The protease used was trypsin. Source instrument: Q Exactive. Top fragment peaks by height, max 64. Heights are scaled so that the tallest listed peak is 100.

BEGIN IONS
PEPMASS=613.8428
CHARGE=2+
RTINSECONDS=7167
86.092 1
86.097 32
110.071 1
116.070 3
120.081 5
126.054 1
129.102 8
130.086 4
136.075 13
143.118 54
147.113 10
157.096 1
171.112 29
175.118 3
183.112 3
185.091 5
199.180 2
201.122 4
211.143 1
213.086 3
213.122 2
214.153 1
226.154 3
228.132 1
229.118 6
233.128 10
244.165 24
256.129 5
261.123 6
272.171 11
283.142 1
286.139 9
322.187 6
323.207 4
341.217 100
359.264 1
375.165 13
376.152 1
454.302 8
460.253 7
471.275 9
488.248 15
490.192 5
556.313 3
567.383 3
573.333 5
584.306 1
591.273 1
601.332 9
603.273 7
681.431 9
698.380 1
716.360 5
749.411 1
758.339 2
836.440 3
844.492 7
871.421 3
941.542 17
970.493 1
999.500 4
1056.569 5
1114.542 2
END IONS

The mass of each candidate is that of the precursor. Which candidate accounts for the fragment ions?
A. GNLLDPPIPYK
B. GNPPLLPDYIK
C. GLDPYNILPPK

The answer is C, GLDPYNILPPK.

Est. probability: 0.99
Labelled peaks: y1 147.11 | y2 244.17 | y3 341.22 | y4 454.30 | y5 567.38 | y6 681.43 | y7 844.49 | y8 941.54 | y8²⁺ 471.28 | y9 1056.57 | b2 171.11 | b3 286.14 | y1-H2O 129.10 | y1-NH3 130.09 | y2-H2O 226.15 | y3-H2O 323.21 | a2 143.12 | internal DP-CO 185.09 | internal LD-CO 201.12 | internal LP 211.14 | internal DP 213.09 | internal NI 228.13 | internal LD 229.12 | internal PY-CO 233.13 | internal PY 261.12 | internal PYN 375.17 | internal DPY 376.15 | internal PYNI 488.25 | internal DPYN 490.19 | internal PYNIL 601.33 | L/I immonium 86.10 | Y immonium 136.08